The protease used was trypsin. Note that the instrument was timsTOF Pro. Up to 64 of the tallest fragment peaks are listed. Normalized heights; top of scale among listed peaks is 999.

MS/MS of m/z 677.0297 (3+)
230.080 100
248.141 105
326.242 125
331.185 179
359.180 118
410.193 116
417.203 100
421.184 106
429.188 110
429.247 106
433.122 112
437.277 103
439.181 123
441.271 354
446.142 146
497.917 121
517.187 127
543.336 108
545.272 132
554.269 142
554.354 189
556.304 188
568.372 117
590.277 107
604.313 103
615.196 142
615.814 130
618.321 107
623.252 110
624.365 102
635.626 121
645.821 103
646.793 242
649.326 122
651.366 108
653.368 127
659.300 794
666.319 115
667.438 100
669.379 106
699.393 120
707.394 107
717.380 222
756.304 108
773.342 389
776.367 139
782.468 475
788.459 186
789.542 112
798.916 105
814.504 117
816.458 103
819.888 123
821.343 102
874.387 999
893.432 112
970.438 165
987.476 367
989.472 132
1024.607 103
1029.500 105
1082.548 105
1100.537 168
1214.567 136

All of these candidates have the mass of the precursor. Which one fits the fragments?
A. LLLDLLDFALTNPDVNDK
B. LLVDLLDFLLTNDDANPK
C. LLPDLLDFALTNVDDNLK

B; LLVDLLDFLLTNDDANPK.

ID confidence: almost certain, 99%
Assigned peaks: 874.387 = y(8), 659.300 = y(6), 782.468 = b(7), 773.342 = y(7), 987.476 = y(9), 441.271 = b(4), 554.354 = b(5), 970.438 = y(9)-NH3, 615.814 = y(11)-NH3 2+, 326.242 = b(3), 429.188 = y(8)-NH3 2+, 756.304 = y(7)-NH3, 429.247 = y(4), 1082.548 = y(10)-H2O, 1024.607 = b(9)-H2O, 667.438 = b(6)